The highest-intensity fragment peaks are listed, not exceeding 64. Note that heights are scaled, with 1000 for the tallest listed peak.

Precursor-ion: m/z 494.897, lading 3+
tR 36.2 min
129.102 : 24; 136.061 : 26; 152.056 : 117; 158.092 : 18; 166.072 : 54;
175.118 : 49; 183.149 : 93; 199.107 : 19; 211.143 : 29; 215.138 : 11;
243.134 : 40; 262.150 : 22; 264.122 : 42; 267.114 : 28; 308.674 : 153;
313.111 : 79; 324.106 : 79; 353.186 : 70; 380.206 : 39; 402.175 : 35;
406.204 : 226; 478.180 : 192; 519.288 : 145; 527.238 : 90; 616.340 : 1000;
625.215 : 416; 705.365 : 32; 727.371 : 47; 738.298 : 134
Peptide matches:
* RS[+79.9663]PGM[+15.9949]LEPLGSSR [very strong, 99%]
PTMs: phosphorylation on S2 and oxidation on M5
Chemical formula: C57H100N19O23PS
Calculated mass: 1481.6698 Da
Explained intensity: 88%
Backbone bonds with an ion: 9 of 12
Stretches of unproven order: R1-S2, P3-G4, G10-S11
Peak identities:
158.092 → y1-NH3
175.118 → y1
183.149 → int. PL-CO
211.143 → int. PL
215.138 → int. LE-CO
243.134 → int. LE
262.150 → y2
264.122 → b5-H3PO4++
308.674 → y6++
313.111 → b5++
324.106 → b2
380.206 → b4-H3PO4
406.204 → y4
478.180 → b4
519.288 → y5
527.238 → b5-H3PO4
616.340 → y6
625.215 → b5
727.371 → y7-H2O
738.298 → b6

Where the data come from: Organism of origin: Homo sapiens. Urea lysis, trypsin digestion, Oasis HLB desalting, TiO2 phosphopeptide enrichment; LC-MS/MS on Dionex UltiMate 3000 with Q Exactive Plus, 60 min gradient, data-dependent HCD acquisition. Cleaved with trypsin. Measured on Q Exactive Plus.